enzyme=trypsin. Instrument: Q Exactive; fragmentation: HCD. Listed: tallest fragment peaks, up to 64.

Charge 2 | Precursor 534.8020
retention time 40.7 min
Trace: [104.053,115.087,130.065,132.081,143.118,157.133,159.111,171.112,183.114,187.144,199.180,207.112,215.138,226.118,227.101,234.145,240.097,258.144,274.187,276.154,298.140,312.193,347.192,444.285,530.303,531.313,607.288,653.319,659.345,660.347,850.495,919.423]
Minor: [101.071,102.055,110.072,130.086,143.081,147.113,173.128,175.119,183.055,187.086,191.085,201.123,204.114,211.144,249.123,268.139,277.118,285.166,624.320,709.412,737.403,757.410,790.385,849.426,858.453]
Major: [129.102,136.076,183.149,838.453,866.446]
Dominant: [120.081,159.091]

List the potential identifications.
PLTPEAIAEK, probability 0.99

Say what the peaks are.
147.113 y1 | 276.154 y2 | 347.192 y3 | 531.313 y5 | 660.347 y6 | 757.410 y7 | 858.453 y8 | 211.144 b2 | 312.193 b3 | 129.102 y1-H2O | 130.086 y1-NH3 | 258.144 y2-H2O | 183.149 a2 | 102.055 E immonium